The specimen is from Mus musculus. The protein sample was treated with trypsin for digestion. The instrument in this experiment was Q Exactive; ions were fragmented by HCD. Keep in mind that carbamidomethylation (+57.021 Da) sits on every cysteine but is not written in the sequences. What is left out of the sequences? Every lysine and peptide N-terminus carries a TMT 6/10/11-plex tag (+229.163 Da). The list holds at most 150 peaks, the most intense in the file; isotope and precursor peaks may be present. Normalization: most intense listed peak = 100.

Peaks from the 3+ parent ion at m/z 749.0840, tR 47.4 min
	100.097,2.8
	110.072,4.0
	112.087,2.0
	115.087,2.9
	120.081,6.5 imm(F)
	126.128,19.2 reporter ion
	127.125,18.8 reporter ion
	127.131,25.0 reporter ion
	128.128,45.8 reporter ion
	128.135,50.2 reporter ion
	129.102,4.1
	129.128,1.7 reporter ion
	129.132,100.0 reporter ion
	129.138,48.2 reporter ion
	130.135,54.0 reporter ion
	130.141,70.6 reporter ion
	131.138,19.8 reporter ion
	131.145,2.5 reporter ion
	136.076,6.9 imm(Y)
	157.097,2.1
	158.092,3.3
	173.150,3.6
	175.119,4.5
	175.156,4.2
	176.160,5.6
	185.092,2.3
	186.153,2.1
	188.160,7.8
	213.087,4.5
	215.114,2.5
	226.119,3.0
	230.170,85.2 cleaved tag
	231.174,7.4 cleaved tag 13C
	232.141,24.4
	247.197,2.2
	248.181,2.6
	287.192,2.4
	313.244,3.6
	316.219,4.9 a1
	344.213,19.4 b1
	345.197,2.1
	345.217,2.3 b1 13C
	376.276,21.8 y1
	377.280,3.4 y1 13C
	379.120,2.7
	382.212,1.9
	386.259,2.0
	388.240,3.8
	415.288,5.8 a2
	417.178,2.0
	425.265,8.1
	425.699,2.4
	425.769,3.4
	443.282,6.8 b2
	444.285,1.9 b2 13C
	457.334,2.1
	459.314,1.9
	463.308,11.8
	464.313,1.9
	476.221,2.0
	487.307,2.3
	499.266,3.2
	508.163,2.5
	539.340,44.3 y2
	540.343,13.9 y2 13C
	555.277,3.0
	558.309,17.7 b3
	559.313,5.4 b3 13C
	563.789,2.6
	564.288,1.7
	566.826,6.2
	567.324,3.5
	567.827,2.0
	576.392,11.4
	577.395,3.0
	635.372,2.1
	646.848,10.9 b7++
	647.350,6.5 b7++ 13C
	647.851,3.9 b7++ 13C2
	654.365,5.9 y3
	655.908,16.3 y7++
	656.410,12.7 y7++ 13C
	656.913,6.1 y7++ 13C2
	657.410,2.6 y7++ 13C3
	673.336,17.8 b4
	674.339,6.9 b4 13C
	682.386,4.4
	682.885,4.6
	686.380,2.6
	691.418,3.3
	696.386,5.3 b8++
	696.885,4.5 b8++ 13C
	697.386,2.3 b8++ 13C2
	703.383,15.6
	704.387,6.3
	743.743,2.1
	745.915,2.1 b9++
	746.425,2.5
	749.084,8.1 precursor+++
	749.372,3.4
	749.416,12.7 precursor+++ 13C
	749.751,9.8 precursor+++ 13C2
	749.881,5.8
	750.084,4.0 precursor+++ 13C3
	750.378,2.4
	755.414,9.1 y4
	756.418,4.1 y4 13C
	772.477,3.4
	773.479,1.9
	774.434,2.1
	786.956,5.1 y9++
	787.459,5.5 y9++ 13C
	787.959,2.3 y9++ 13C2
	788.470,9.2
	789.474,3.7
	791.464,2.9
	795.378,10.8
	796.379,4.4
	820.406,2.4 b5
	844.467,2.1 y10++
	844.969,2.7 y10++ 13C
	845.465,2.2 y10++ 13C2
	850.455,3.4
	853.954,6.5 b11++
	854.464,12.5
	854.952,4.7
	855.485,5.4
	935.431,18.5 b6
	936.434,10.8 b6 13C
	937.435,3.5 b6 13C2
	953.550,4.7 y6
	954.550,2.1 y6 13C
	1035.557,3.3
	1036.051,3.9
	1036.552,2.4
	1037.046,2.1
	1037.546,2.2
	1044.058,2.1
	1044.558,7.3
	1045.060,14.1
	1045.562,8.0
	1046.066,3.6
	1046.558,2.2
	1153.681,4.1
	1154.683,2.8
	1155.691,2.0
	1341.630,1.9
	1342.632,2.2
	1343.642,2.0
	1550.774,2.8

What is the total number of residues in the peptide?
13 residues in total.

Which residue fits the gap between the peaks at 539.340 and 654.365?
It works out to 115.025, which fits aspartate (D) (residue mass 115.027).

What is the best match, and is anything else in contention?
NVDDFDKVVTDYK
Est. probability: 0.99
Likely co-fragmented peptide: GTVTDFPGFDGR (2+), giving y1 175.12, y2 232.14, b2 388.24, b3 487.31, b5 703.38, y7 795.38, b6 850.46